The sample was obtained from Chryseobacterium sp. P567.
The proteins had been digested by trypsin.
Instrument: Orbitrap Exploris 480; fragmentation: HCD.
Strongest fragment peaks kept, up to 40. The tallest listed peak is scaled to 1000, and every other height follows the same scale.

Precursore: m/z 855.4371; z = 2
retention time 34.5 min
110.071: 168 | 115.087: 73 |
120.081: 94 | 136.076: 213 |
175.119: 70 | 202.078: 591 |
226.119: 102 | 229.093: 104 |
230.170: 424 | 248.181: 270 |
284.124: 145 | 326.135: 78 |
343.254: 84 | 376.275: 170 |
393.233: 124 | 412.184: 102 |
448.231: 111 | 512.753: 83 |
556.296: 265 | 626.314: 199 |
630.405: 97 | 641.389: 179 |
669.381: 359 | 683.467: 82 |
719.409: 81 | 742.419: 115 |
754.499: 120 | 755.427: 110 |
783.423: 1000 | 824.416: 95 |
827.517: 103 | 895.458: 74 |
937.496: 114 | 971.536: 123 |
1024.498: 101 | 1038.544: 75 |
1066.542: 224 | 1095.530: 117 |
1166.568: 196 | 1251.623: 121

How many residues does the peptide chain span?
13 residues.

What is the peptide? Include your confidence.
[+229.1629]-YYLNPGEQGVNNL 99%

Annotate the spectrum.
136.076 is imm Y; 230.170 is tag ion; 284.124 is internal PGE; 393.233 is b(1); 412.184 is internal PGEQ; 556.296 is b(2); 641.389 is a(3); 669.381 is b(3); 755.427 is a(4); 783.423 is b(4); 937.496 is b(6); 1038.544 is a(7); 1066.542 is b(7); 1251.623 is b(9)

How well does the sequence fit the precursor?
Theoretical m/z 855.4384; mass error -1.6 ppm.

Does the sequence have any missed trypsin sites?
No.